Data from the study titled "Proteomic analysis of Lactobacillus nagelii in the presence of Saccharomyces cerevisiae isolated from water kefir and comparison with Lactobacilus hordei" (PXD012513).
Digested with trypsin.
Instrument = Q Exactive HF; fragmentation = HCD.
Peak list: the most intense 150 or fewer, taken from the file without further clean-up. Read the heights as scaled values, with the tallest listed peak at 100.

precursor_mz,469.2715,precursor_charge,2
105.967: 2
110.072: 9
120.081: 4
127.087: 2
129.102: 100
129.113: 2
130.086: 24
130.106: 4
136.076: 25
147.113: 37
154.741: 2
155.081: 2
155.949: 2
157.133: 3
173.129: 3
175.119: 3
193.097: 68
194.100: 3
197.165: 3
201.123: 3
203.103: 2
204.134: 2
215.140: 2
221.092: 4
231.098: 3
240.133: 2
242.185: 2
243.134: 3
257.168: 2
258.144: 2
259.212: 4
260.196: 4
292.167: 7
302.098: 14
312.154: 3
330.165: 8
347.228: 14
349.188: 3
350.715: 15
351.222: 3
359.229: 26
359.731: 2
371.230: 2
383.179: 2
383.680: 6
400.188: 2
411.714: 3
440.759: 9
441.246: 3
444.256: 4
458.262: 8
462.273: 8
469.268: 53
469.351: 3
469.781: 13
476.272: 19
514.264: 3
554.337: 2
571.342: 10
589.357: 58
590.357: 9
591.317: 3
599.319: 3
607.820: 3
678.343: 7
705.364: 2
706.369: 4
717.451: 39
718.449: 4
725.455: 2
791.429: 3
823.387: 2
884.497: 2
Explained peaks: 147.113 = y1, 260.196 = y2, 347.228 = y3, 476.272 = y4, 589.357 = y5, 717.451 = y6, 359.229 = y6++, 440.759 = y7++, 221.092 = b2, 349.188 = b3, 462.273 = b4, 591.317 = b5, 678.343 = b6, 791.429 = b7, 129.102 = y1-H2O, 130.086 = y1-NH3, 242.185 = y2-H2O, 458.262 = y4-H2O, 571.342 = y5-H2O, 350.715 = y6-NH3++, 444.256 = b4-H2O, 193.097 = a2, 469.268 = precursor++, 173.129 = int SL-CO, 201.123 = int SL, 215.140 = int IE-CO, 243.134 = int IE, 292.167 = int YK, 312.154 = int IES-H2O, 330.165 = int IES, 371.230 = int KIE, 136.076 = imm. Y, 130.106 = y1-H2O 13C, 194.100 = a2 13C, 359.731 = y6++ 13C, 590.357 = y5 13C, 718.449 = y6 13C
Rank 1: GYKIESLK
Probability: 99%
Modifications: none; Calculated mass: 936.5280 Da; Error: +0.4 ppm; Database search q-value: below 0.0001; Source protein: Nucleoside diphosphate kinase (BSQ49_05360, A0A3Q8CSQ7); Organism: Liquorilactobacillus hordei; Residues whose order the peaks leave open: none